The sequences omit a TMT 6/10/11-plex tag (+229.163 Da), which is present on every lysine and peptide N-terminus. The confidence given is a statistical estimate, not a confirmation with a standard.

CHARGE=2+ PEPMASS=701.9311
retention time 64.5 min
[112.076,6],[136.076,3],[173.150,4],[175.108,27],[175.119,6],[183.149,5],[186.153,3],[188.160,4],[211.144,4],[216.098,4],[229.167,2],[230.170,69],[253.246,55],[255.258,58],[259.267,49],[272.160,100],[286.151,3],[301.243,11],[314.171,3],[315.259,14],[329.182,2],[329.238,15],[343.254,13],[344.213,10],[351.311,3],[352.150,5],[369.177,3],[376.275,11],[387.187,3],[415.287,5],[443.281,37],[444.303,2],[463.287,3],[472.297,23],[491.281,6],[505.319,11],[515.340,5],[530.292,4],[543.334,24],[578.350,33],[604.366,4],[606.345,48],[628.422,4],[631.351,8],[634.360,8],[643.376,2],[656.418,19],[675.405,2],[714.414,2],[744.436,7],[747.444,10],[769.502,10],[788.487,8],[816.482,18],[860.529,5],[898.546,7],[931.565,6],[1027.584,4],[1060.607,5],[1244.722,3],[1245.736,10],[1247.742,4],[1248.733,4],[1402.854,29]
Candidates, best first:
1. IEALLEEK, probability 99%
Chemical formula: C58[13C]8H113N11[15N]2O19 | Monoisotopic mass: 1401.8485 Da | Matched intensity: 32% | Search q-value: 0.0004 | Source protein: Uncharacterized protein (KIW84_012355, A0A9D5GW67) | Location: 374-381 | Residues whose order the peaks leave open: none
Fragment ions: 230.17 = tag ion; 314.17 = internal-EAL; 315.26 = a1; 343.25 = b1; 376.28 = y1; 444.30 = a2; 472.30 = b2; 505.32 = y2; 515.34 = a3; 543.33 = b3; 628.42 = a4; 634.36 = y3; 656.42 = b4; 747.44 = y4; 769.50 = b5; 860.53 = y5; 898.55 = b6; 931.57 = y6; 1027.58 = b7; 1060.61 = y7; 1402.85 = precursor

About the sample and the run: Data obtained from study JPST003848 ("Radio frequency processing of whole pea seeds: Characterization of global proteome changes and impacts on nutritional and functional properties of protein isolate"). The sample is from Lathyrus oleraceus subsp. oleraceus. Experimental condition: material: seed protein isolate. The proteins underwent trypsin digestion. Which instrument? Q Exactive.